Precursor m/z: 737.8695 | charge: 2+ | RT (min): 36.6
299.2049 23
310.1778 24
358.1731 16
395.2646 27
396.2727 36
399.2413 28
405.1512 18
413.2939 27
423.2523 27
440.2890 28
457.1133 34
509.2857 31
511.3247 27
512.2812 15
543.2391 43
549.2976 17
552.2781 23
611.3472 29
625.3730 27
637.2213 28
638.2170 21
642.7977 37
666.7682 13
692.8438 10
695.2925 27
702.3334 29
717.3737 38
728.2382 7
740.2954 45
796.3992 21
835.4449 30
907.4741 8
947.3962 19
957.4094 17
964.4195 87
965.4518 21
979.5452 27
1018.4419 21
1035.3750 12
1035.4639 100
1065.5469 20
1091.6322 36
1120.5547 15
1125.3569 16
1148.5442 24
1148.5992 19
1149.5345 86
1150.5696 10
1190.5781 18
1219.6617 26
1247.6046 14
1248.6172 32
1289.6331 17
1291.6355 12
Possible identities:
- LNVIANGEDTSVN(deam)K, probability 75%
Annotation: 299.2049 a3 | 310.1778 b3-NH3 | 423.2523 b4-NH3 | 440.2890 b4 | 511.3247 b5 | 549.2976 y5 | 625.3730 b6 | 947.3962 y9-NH3 | 964.4195 y9 | 1018.4419 y10-NH3 | 1035.4639 y10 | 1148.5442 y11 | 1247.6046 y12

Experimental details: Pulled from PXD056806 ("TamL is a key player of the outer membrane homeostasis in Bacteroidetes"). Derived from Flavobacterium johnsoniae. The sample: medium: CYE medium. Digestion enzyme: trypsin. Recorded on timsTOF Pro.